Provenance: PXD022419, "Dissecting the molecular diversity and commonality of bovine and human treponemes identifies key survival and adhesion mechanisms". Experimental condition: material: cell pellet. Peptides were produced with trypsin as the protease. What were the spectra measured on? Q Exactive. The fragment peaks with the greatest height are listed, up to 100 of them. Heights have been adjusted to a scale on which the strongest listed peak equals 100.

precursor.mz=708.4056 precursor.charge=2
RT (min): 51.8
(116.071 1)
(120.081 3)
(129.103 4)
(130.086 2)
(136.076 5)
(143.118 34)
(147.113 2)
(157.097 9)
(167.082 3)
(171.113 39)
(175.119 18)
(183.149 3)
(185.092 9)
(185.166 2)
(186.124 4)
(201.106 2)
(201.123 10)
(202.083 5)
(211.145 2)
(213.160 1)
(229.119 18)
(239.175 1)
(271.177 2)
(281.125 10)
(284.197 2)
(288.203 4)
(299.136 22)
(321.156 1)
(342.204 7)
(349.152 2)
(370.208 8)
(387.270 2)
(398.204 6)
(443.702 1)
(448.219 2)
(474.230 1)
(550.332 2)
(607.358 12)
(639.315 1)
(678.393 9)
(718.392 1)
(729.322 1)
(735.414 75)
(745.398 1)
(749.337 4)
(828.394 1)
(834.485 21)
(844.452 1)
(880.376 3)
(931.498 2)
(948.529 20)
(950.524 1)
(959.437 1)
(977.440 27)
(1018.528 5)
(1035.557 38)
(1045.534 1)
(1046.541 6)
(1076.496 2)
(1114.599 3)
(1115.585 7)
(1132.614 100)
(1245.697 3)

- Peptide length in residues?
  Length: 14 residues.

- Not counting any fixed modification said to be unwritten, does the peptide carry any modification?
  The answer is no.

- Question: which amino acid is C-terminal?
  R, arginine.

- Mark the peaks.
  175.119 -> y1 | 288.203 -> y2 | 387.270 -> y3 | 550.332 -> y4 | 607.358 -> y5 | 678.393 -> y6 | 735.414 -> y7 | 834.485 -> y8 | 948.529 -> y9 | 1035.557 -> y10 | 1132.614 -> y11 | 1245.697 -> y12 | 171.113 -> b2 | 284.197 -> b3 | 271.177 -> y2-NH3 | 718.392 -> y7-NH3 | 931.498 -> y9-NH3 | 1018.528 -> y10-NH3 | 1114.599 -> y11-H2O | 1115.585 -> y11-NH3 | 143.118 -> a2 | 129.103 -> VG-CO internal | 157.097 -> VG internal | 167.082 -> PS-H2O internal | 183.149 -> LP-CO internal | 185.092 -> PS internal | 185.166 -> VL-CO internal | 202.083 -> SN internal | 211.145 -> LP internal | 213.160 -> VL internal | 281.125 -> PSN-H2O internal | 299.136 -> PSN internal | 349.152 -> GAGY internal | 398.204 -> PSNV internal | 136.076 -> immonium Y

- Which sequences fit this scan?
  AVLPSNVGAGYVLR
How sure: 99%
Alternative assignments: -